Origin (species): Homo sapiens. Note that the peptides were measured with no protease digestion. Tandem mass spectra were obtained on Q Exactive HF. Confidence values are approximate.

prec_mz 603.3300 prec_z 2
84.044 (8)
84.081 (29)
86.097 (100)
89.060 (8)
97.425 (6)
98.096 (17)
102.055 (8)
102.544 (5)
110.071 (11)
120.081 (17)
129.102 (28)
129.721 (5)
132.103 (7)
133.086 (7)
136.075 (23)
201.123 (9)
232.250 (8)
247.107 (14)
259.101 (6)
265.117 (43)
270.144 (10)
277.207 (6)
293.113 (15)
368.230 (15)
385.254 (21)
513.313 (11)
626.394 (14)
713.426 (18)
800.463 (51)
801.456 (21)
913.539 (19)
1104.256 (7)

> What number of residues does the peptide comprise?
Number of residues: 10.

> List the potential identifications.
EYLSSLQPRL
Match confidence: 99%

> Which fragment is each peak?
{"y1": 132.103, "y3": 385.254, "y4": 513.313, "y5": 626.394, "y6": 713.426, "y7": 800.463, "y8": 913.539, "b2": 293.113, "y3-NH3": 368.230, "a1": 102.055, "a2": 265.117, "internal LS": 201.123, "imm. E-H2O": 84.044, "imm. L/I": 86.097, "imm. Y": 136.075}

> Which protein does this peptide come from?
THO complex subunit 5 (THOC5, Q13769), residues 224 to 233.

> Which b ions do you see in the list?
b2.